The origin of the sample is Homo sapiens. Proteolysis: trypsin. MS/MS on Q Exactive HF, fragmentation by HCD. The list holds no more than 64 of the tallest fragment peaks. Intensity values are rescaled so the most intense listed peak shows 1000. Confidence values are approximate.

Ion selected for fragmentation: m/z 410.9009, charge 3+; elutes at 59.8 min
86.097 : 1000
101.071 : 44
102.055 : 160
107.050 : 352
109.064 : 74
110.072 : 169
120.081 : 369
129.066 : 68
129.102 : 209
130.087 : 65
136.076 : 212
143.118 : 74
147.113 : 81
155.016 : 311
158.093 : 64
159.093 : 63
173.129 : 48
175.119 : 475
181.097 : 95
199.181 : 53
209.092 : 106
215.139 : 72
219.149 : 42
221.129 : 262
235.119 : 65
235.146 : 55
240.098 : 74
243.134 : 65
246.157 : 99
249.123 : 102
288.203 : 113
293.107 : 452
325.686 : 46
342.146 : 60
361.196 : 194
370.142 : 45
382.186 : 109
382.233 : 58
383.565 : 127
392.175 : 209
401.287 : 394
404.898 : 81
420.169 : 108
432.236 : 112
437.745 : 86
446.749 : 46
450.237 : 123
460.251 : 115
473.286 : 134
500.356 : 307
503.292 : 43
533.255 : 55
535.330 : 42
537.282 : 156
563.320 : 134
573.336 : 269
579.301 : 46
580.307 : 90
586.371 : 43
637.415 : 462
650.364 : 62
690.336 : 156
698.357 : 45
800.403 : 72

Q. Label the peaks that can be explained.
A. 86.097 = imm. L/I, 175.119 = y1, 102.055 = imm. E, 537.282 = y4, 473.286 = y4-CH4SO, 563.320 = b5-H2O, 450.237 = b4-H2O, 432.236 = y3-H2O, 209.092 = b2-NH3, 437.745 = y7-H2O 2+, 404.898 = p-H2O 3+, 158.093 = y1-NH3, 650.364 = y5, 325.686 = y5 2+, 446.749 = y7 2+, 101.071 = a1, 586.371 = y5-CH4SO, 503.292 = y8 2+

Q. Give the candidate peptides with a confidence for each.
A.
1. QPIELLSM(ox)KR - confident, 99%

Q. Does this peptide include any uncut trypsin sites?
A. 1 skipped, after K9.

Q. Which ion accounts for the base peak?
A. What appears at m/z 86.097 is imm. L/I, namely the immonium ion of leucine or isoleucine.